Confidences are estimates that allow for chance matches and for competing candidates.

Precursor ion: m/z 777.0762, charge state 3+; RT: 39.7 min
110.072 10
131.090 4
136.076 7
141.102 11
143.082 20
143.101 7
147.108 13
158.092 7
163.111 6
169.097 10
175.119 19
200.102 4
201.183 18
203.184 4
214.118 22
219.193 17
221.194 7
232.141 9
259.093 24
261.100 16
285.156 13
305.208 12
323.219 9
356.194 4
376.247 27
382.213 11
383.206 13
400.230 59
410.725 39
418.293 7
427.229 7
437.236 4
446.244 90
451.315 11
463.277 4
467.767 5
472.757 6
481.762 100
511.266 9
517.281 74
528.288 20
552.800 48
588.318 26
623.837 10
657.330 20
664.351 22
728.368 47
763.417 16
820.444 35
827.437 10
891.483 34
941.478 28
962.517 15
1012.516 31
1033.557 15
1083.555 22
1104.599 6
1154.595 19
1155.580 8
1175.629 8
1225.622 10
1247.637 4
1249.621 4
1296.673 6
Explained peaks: 175.119 y1 +R; 232.141 y2 +G; 400.230 y4 +PA; 528.288 y5 +Q; 657.330 y6 +E; 728.368 y7 +A; 827.437 y8 +V; 941.478 y9 +N; 1012.516 y10 +A; 1083.555 y11 +A; 1154.595 y12 +A; 1225.622 y13 +A; 1296.673 y14 +A; 376.247 b1 +[+304.2054]-A; 463.277 b2 +S; 664.351 b5 +SGG; 763.417 b6 +V; 820.444 b7 +G; 891.483 b8 +A; 962.517 b9 +A; 1033.557 b10 +A; 1104.599 b11 +A; 1175.629 b12 +A; 158.092 y1-17; 383.206 y4-17; 511.266 y5-17; 141.102 internal-PA-28; 143.082 internal-AA; 169.097 internal-PA; 200.102 internal-GAA; 214.118 internal-NV; 285.156 internal-ANV; 356.194 internal-AANV
Best match: [+304.2054]-ASSGGVGAAAAAAAANVAEQPAGR 99%
Mass error: -0.9 ppm
Matched intensity: 49%
Observed mass: 2328.207 Da
Order taken from the database: S3-G5, P21-A22

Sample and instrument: Species: Prorocentrum donghaiense. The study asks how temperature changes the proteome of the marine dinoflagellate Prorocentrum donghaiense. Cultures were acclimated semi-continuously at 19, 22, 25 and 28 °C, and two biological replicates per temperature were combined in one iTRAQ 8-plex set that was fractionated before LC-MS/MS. Sample details: material: cells; medium: K medium in filtered seawater (30 psu); itraq mix: 19, 22, 25 and 28 °C, two biological replicates each. Enzyme used for proteolysis: trypsin. Fragmentation was carried out by HCD, with Q Exactive as the instrument.